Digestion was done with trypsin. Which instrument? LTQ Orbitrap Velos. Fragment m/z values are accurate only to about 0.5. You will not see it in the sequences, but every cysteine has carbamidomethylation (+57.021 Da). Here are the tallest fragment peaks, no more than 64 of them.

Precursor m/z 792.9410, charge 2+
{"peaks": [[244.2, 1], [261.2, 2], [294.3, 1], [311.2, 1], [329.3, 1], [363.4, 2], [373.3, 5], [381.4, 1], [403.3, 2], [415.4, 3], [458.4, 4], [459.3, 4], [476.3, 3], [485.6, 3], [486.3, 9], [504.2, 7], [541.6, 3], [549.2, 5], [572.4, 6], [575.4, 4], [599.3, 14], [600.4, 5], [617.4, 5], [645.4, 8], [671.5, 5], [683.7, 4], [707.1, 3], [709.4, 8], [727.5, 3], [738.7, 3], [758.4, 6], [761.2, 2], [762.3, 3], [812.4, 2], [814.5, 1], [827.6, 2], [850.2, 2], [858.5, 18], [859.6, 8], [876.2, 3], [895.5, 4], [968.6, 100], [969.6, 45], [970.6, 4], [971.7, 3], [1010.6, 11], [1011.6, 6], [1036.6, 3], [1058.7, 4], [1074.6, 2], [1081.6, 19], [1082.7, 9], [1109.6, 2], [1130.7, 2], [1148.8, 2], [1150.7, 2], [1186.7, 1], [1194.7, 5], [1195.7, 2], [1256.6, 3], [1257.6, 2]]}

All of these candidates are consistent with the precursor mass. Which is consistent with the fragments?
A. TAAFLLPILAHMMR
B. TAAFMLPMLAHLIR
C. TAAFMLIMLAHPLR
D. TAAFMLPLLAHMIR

Answer A: TAAFLLPILAHMMR.

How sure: 99%
What each peak is:
645.4 y(5)
758.4 y(6)
968.6 y(8)
1081.6 y(9)
1194.7 y(10)
671.5 y(11)++
707.1 y(12)++
244.2 b(3)
504.2 b(5)
617.4 b(6)
827.6 b(8)
373.3 b(4)-H2O
486.3 b(5)-H2O
599.3 b(6)-H2O
1130.7 b(11)-H2O
476.3 a(5)
969.6 y(8) isotope
1082.7 y(9) isotope
1195.7 y(10) isotope